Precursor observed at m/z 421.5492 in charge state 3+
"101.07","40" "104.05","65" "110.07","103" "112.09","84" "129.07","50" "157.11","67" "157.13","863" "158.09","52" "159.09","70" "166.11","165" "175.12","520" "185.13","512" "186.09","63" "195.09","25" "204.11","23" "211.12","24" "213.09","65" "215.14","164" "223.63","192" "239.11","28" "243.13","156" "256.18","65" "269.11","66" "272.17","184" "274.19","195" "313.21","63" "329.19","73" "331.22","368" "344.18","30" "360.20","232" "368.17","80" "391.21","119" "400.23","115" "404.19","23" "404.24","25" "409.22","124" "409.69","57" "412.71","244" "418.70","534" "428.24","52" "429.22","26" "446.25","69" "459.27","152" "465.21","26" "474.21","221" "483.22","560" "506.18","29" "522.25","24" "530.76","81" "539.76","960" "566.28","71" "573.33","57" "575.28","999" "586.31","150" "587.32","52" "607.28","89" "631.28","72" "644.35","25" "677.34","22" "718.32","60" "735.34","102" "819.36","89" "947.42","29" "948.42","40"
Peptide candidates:
* IAIETSSDDRR	0.99
Chemical formula: C50H87N17O21; Monoisotopic mass: 1261.6262 Da; Precursor mass error: -0.4 ppm; Matched intensity: 73%; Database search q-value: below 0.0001; Taxon: Frankia alni; Precursor neutral mass: 1261.626 Da
Fragment assignments:
"101.07","40"(?) "104.05","65"(?) "110.07","103"(?) "112.09","84"(immonium R-17) "129.07","50"(?) "157.11","67"(y1-18) "157.13","863"(a2) "158.09","52"(y1-17) "159.09","70"(?) "166.11","165"(y2(2+)) "175.12","520"(y1) "185.13","512"(b2) "186.09","63"(?) "195.09","25"(?) "204.11","23"(?) "211.12","24"(?) "213.09","65"(?) "215.14","164"(int IE-28) "223.63","192"(y3(2+)) "239.11","28"(?) "243.13","156"(int IE) "256.18","65"(?) "269.11","66"(?) "272.17","184"(?) "274.19","195"(?) "313.21","63"(y2-18) "329.19","73"(?) "331.22","368"(y2) "344.18","30"(int IET) "360.20","232"(?) "368.17","80"(y6(2+)) "391.21","119"(?) "400.23","115"(?) "404.19","23"(?) "404.24","25"(?) "409.22","124"(?) "409.69","57"(y7-18(2+)) "412.71","244"(?) "418.70","534"(y7(2+)) "428.24","52"(y3-18) "429.22","26"(y3-17) "446.25","69"(y3) "459.27","152"(?) "465.21","26"(?) "474.21","221"(y8-18(2+)) "483.22","560"(y8(2+)) "506.18","29"(?) "522.25","24"(?) "530.76","81"(y9-18(2+)) "539.76","960"(y9(2+)) "566.28","71"(y10-18(2+)) "573.33","57"(?) "575.28","999"(y10(2+)) "586.31","150"(?) "587.32","52"(?) "607.28","89"(?) "631.28","72"(y5-17) "644.35","25"(?) "677.34","22"(?) "718.32","60"(y6-17) "735.34","102"(y6) "819.36","89"(y7-17) "947.42","29"(y8-18) "948.42","40"(?)
Further peaks fit a co-eluting peptide: HGLTPDGQVGQR [z=3] - 195.09 [b2] | 360.20 [y3] | 409.22 [b4] | 459.27 [y4] | 587.32 [y5] | 644.35 [y6]

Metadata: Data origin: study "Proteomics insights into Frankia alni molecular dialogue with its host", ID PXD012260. Sample from Frankia alni ACN14a. Sample details: strain: ACN14a. The enzyme used for digestion was trypsin. The instrument in this experiment was Q Exactive.